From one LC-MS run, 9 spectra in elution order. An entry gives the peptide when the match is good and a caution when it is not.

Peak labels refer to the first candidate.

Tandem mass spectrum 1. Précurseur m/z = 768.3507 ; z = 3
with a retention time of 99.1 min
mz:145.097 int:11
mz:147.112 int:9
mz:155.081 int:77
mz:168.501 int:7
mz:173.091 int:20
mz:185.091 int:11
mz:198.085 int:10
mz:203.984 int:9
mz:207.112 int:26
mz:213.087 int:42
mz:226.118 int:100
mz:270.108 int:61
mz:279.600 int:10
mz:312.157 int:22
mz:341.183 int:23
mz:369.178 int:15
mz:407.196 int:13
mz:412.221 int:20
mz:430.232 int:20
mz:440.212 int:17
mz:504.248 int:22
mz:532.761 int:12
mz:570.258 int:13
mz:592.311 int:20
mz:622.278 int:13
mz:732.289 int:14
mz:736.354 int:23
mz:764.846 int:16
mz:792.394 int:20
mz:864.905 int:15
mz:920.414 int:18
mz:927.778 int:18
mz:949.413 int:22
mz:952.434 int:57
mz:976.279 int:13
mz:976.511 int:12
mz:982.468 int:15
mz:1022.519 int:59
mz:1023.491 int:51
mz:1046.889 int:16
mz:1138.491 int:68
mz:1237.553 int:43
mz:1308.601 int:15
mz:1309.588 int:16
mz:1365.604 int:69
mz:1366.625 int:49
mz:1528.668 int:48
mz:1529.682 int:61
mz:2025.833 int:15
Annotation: 226.118 -> b3-H2O; 155.081 -> b2-H2O; 1365.604 -> y12; 1138.491 -> y9; 1529.682 -> y13 iso1; 270.108 -> int GPD; 952.434 -> y7; 1528.668 -> y13; 1237.553 -> y10; 213.087 -> int PD; 312.157 -> int PDV; 592.311 -> y4; 173.091 -> b2; 792.394 -> y6; 920.414 -> y16²⁺; 764.846 -> y13²⁺; 369.178 -> int GPDV; 1308.601 -> y11; 407.196 -> b4; 145.097 -> a2; 185.091 -> int PD-CO; 147.112 -> y1
Top candidate: ATAYGPDVYGAVDAC[+57.0215]AEK[+57.0215]MEK
How sure: medium, 75%
Could also be: another sequence or form, very low, 25%

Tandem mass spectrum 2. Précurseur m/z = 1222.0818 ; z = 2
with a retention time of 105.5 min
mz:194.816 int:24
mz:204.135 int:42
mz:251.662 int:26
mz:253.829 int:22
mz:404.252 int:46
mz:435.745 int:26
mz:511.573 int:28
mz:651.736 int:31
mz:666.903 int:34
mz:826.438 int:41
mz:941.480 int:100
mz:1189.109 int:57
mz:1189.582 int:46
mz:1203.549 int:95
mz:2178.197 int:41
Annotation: 941.480 -> b8; 1203.549 -> b10; 404.252 -> y4; 204.135 -> y2; 826.438 -> b7
Top candidate: LRDQLAEDFDVNYDESQSIGK as its M+1 isotope
How sure: fairly high, 90%
Monoisotopic mass: 2441.1347 Da
Bonds covered: 5 of 20
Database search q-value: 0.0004
Protein match: Glycine--tRNA ligase (glyQS, Q6MNT9)
Position in protein: 369-389
Species: Bdellovibrio bacteriovorus

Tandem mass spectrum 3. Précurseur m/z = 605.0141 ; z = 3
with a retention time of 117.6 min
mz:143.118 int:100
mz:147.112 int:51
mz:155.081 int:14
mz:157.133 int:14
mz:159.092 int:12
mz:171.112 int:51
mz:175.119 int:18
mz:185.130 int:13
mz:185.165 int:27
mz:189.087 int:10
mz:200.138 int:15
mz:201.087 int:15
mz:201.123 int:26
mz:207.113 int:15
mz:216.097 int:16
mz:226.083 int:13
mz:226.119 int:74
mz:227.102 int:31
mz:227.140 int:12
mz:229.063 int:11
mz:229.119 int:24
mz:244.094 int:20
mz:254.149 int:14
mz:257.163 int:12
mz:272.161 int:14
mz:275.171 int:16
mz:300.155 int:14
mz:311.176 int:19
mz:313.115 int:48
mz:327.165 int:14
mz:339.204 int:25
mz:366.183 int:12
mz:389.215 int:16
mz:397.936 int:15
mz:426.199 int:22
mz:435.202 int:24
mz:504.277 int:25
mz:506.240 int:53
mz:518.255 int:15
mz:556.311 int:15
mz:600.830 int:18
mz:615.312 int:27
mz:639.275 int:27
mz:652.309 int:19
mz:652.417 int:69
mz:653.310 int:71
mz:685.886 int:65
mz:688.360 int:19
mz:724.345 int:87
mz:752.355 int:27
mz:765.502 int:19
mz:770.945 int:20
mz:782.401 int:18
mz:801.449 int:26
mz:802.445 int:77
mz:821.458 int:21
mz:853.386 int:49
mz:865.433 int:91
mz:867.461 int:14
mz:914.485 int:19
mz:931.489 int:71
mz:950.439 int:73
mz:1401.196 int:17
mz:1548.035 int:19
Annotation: 143.118 -> a2; 802.445 -> y8 iso1; 685.886 -> y14²⁺; 171.112 -> b2; 147.112 -> y1; 801.449 -> y8; 821.458 -> y17²⁺; 770.945 -> y16²⁺; 311.176 -> b4-H2O; 600.830 -> y12²⁺; 389.215 -> y4; 518.255 -> y5; 556.311 -> y11-H2O²⁺; 300.155 -> int VEA; 272.161 -> b3; 254.149 -> b3-H2O
Top candidate: GLTGLGLAEAKALVEAGNK as its M+1 isotope
How sure: fairly high, 90%
Monoisotopic mass: 1811.0153 Da
Bonds covered: 8 of 18
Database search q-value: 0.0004
Protein match: Large ribosomal subunit protein bL12 (rplL, Q6MJ06)
Position in protein: 76-94
Species: Bdellovibrio bacteriovorus

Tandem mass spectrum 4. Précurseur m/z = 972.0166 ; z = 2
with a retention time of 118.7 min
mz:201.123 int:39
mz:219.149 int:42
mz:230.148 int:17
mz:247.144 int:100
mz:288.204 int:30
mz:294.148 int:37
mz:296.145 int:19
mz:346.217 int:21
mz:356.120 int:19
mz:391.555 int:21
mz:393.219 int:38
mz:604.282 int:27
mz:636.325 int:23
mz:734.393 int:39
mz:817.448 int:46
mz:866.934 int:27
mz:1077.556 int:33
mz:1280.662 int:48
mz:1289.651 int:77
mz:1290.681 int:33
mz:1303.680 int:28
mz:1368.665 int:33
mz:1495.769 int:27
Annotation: 247.144 -> b2; 1280.662 -> y13; 219.149 -> a2; 734.393 -> y7; 201.123 -> int VT; 393.219 -> y3; 294.148 -> y2; 1495.769 -> y16; 346.217 -> b3
Top candidate: FVVTGASGSAALFGNAVVM[+15.9949]K as its M+1 isotope
How sure: fairly high, 90%
Monoisotopic mass: 1941.0030 Da
Bonds covered: 7 of 19
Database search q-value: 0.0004
Protein match: Hemolysin-type calcium binding protein / bacteriocin (frpC, Q6ML14)
Position in protein: 129-148
Species: Bdellovibrio bacteriovorus

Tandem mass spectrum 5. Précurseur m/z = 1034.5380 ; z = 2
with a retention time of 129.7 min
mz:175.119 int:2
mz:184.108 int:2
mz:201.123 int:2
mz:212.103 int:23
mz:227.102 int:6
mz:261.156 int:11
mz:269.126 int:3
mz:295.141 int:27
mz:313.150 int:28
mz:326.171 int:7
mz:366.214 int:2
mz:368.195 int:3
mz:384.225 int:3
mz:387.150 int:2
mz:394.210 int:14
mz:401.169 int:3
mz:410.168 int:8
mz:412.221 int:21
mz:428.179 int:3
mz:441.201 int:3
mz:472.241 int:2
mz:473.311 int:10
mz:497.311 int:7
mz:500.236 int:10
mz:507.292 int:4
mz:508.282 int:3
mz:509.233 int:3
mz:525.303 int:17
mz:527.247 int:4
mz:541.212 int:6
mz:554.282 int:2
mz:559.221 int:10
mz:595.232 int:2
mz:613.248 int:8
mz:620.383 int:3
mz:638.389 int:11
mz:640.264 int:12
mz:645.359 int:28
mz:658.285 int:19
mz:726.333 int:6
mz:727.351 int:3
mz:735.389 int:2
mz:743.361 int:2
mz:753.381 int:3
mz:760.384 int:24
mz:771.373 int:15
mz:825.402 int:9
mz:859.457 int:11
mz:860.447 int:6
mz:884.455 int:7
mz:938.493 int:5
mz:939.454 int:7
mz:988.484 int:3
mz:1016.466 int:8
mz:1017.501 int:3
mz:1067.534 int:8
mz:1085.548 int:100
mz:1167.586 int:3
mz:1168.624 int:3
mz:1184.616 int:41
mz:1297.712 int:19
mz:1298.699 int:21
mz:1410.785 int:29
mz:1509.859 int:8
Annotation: 1085.548 -> y10; 1184.616 -> y11; 1410.785 -> y13; 645.359 -> y6; 313.150 -> int PNT; 295.141 -> int PNT-H2O; 760.384 -> y7; 212.103 -> int PN; 412.221 -> int PNTV; 1297.712 -> y12; 658.285 -> b6; 525.303 -> int PNTVL; 771.373 -> b7; 859.457 -> y8; 261.156 -> y2; 638.389 -> int PNTVLI; 473.311 -> y4; 559.221 -> b5; 613.248 -> int PEVN[+0.9840]GD; 1067.534 -> y10-H2O; 1509.859 -> y14; 884.455 -> b8; 326.171 -> int VPE; 541.212 -> b5-H2O; 227.102 -> int PE; 441.201 -> int PEVN[+0.9840]; 401.169 -> int EVN[+0.9840]G; 1167.586 -> y11-NH3; 428.179 -> int DPNT; 988.484 -> y9; 184.108 -> int PN-CO; 743.361 -> y7-NH3; 387.150 -> int VN[+0.9840]GD; 201.123 -> int TV
Top candidate: MDPNTVLIVPEVN[+0.9840]GDLVNK
How sure: high, 99%
Monoisotopic mass: 2067.0558 Da
Precursor mass error: +2.7 ppm
Bonds covered: 11 of 18
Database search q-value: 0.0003
Protein match: Aspartate-semialdehyde dehydrogenase (asd, Q6MQI2)
Position in protein: 93-111
Species: Bdellovibrio bacteriovorus

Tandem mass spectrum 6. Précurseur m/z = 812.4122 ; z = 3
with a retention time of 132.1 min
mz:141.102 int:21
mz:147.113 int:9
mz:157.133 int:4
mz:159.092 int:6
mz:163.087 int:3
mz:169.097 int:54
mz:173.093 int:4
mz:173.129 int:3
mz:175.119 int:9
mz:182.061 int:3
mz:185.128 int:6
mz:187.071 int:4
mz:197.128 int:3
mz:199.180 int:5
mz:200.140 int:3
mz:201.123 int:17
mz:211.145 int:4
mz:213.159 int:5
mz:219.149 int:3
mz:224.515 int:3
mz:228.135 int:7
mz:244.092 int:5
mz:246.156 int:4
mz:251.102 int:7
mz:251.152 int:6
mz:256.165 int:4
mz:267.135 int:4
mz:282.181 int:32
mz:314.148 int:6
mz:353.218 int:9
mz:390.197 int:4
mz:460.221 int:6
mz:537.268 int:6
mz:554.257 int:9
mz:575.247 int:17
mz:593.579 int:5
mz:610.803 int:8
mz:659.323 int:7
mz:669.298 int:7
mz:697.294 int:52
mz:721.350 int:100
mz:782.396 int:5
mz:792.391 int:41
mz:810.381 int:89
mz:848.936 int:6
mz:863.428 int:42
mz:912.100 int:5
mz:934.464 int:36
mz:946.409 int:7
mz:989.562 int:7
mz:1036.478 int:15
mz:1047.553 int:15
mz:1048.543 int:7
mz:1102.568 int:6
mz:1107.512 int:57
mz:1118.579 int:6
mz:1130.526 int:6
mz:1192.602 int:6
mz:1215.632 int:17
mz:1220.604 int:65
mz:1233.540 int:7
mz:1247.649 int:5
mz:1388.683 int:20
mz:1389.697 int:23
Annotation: 721.350 -> y6; 810.381 -> b7; 1220.604 -> b11; 1107.512 -> b10; 169.097 -> int PA; 697.294 -> b6; 863.428 -> y8; 792.391 -> y7; 934.464 -> y9; 282.181 -> int ALP; 1389.697 -> b13 iso1; 141.102 -> int PA-CO; 1388.683 -> b13; 1215.632 -> y12; 575.247 -> int PSFQD; 1047.553 -> y10; 1036.478 -> b9; 353.218 -> int ALPA; 554.257 -> b10²⁺; 147.113 -> y1; 610.803 -> b11²⁺; 659.323 -> b12²⁺; 669.298 -> a6; 251.102 -> b3-NH3; 251.152 -> int HI; 1192.602 -> a11; 1118.579 -> y11; 848.936 -> b17-H2O²⁺; 537.268 -> y4; 460.221 -> int PSFQ; 185.128 -> int AL; 244.092 -> int QD; 390.197 -> y3; 157.133 -> int AL-CO; 256.165 -> int ALA; 211.145 -> int IP
Top candidate: LN[-17.0265]GYEHIPEALPALAAAPSFQDK
How sure: low, 40%
Could also be: another sequence or form, low, 60%

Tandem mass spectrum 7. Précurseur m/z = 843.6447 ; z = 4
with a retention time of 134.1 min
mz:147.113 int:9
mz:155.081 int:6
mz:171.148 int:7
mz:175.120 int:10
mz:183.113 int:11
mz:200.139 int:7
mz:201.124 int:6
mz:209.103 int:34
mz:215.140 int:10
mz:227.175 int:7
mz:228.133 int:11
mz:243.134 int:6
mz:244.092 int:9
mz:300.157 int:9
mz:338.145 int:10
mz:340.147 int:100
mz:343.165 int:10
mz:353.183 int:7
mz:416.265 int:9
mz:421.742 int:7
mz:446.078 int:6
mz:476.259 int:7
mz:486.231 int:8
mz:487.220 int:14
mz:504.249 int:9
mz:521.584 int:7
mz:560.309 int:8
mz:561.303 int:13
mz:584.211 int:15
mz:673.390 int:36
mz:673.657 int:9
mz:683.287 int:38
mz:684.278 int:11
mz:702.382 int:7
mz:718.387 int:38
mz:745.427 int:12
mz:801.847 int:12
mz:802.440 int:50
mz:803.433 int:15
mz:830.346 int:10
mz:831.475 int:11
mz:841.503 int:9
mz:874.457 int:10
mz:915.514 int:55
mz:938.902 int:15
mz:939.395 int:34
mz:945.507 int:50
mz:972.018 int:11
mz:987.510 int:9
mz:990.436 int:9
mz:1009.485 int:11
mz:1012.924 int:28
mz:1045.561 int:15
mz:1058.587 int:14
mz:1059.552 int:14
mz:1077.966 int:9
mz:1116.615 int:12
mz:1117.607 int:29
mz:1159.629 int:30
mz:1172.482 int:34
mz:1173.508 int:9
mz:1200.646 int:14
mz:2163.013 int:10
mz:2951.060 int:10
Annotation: 915.514 -> y8; 802.440 -> y7; 683.287 -> b6; 673.390 -> y6; 209.103 -> b2; 1172.482 -> b19²⁺; 939.395 -> b15²⁺; 1012.924 -> b16²⁺; 584.211 -> b5; 1200.646 -> y11; 801.847 -> b13²⁺; 338.145 -> b3; 830.346 -> b7; 147.113 -> y1; 300.157 -> int EGI; 560.309 -> y5
Top candidate: AHEMDVFFNERPEC[+57.0215]N[+0.9840]FFDGLLELNEGIK
How sure: low, 45%
Could also be: AHEMDVFFNERPEC[+57.0215]NFFDGLLELNEGIK as its M+1 isotope, very low, 35%; AHEMDVFFN[+0.9840]ERPEC[+57.0215]NFFDGLLELNEGIK, very low, 5%
Protein match: Ribosomal protein L11 methyltransferase (prmA, Q6MI97)
Position in protein: 57-84
Species: Bdellovibrio bacteriovorus

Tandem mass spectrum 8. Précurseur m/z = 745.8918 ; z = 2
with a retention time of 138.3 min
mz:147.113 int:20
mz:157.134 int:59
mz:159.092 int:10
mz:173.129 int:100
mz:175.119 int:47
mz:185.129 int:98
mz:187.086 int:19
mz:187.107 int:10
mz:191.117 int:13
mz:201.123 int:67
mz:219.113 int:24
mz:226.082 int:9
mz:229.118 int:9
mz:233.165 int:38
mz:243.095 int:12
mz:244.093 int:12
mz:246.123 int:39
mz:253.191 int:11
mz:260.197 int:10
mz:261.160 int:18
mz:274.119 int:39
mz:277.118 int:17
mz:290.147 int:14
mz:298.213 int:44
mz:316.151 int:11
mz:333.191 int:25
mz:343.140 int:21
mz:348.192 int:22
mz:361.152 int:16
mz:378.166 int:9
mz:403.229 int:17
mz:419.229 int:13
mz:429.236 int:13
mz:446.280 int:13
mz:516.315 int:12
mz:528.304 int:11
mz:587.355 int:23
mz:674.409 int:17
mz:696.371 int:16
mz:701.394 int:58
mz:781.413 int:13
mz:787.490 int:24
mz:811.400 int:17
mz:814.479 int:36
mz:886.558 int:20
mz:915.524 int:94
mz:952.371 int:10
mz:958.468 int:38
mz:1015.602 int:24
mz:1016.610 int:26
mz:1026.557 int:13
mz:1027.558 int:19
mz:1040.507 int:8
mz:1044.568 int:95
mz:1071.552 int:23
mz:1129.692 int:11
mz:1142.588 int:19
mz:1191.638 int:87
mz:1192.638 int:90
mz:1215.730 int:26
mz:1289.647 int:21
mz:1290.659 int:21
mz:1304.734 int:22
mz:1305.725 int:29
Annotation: 173.129 -> a2; 201.123 -> b2; 958.468 -> y7; 333.191 -> y2; 1071.552 -> y8; 348.192 -> b3; 1290.659 -> y10 iso1; 1289.647 -> y10; 147.113 -> y1; 1142.588 -> y9; 811.400 -> y6; 696.371 -> y5; 446.280 -> y3; 419.229 -> b4; 159.092 -> imm. W
Top candidate: TVFALFDSYLWK as its M+1 isotope
How sure: high, 99%
Monoisotopic mass: 1488.7653 Da
Bonds covered: 9 of 11
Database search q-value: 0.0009

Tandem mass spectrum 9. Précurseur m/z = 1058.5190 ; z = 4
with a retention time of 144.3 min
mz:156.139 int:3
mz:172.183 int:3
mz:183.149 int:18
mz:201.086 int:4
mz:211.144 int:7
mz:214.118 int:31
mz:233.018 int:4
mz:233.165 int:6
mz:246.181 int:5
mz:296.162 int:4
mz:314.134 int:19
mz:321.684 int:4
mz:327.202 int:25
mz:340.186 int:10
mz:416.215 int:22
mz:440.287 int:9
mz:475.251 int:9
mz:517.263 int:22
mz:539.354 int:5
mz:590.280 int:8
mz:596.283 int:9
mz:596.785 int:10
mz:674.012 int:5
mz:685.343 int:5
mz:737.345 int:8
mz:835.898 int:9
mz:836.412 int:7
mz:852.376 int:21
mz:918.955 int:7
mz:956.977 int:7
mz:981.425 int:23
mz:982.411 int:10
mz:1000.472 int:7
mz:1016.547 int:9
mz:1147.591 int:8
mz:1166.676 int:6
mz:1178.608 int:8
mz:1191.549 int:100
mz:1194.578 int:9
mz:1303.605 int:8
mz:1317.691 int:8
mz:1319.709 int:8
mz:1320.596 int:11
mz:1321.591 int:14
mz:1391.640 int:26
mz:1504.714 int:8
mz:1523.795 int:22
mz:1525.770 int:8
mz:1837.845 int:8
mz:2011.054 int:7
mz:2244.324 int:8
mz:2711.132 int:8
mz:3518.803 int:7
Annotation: 1191.549 -> y10; 214.118 -> b2; 1391.640 -> y12; 327.202 -> b3; 852.376 -> y7; 183.149 -> int PL-CO; 1321.591 -> y11 iso1; 1320.596 -> y11; 596.785 -> y10²⁺ iso1; 340.186 -> int PLE; 1194.578 -> b21²⁺; 475.251 -> y4; 440.287 -> b4; 596.283 -> y10²⁺; 590.280 -> y5; 1504.714 -> y13; 737.345 -> y6; 1837.845 -> y32-H2O²⁺; 211.144 -> int PL; 539.354 -> b5; 246.181 -> y2; 201.086 -> int AE
Top candidate: VNILVNFFGKPEEYVFGDFN[+0.9840]GPLELAEPIEDFDNDVK
How sure: medium, 65%
Could also be: VNILVN[+0.9840]FFGKPEEYVFGDFNGPLELAEPIEDFDNDVK, very low, 15%; VNILVNFFGKPEEYVFGDFNGPLELAEPIEDFDNDVK as its M+1 isotope, very low, 5%
Protein match: oxoglutarate dehydrogenase (succinyl-transferring) (B9G79_05650, A0A1Z3N6K0)
Position in protein: 224-260
Species: Bdellovibrio bacteriovorus

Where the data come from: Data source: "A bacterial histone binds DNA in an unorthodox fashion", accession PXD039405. The sample: organism: Bdellovibrio bacteriovorus; material: cells; extract: whole cell extract; method: Q Exactive, HCD, 120 min gradient. The sample was digested using trypsin. Note that fragmentation was by HCD.